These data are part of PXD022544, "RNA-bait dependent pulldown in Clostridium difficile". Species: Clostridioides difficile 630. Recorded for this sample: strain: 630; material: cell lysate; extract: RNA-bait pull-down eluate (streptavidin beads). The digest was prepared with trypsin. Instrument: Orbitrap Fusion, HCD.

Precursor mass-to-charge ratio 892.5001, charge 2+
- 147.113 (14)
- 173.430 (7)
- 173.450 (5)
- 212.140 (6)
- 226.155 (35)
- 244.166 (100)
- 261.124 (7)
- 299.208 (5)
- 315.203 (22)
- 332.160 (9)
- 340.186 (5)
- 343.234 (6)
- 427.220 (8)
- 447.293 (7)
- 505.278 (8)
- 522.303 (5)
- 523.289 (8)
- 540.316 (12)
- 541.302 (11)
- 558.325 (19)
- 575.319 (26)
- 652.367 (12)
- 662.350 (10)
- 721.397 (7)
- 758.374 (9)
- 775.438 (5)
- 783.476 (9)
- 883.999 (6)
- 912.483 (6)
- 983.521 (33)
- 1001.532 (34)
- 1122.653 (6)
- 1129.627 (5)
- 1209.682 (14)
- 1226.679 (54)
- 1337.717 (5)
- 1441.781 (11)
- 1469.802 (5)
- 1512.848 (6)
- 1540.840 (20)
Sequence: KTISQPKPELSPYAPK [99%]
Chemical formula: C82H134N20O24
Monoisotopic mass: 1782.9880 Da
Bond coverage: 10 of 15
From protein: Polyribonucleotide nucleotidyltransferase (pnp, Q18BI4)
Organism: Clostridioides difficile
Peak assignments:
| m/z | ion |
|---|---|
| 147.113 | y(1) |
| 244.166 | y(2) |
| 315.203 | y(3) |
| 575.319 | y(5) |
| 662.350 | y(6) |
| 775.438 | y(7) |
| 1001.532 | y(9) |
| 1129.627 | y(10) |
| 1226.679 | y(11) |
| 1441.781 | y(13) |
| 343.234 | b(3) |
| 558.325 | b(5) |
| 783.476 | b(7) |
| 1122.653 | b(10) |
| 1209.682 | b(11) |
| 1469.802 | b(13) |
| 1540.840 | b(14) |
| 226.155 | y(2)-H2O |
| 983.521 | y(9)-H2O |
| 1337.717 | y(12)-NH3 |
| 212.140 | b(2)-H2O |
| 540.316 | b(5)-H2O |
| 541.302 | b(5)-NH3 |
| 1512.848 | a(14) |
| 261.124 | PY internal |
| 332.160 | PYA internal |
| 340.186 | PEL internal |
| 427.220 | PELS internal |
| 652.367 | PKPELS internal |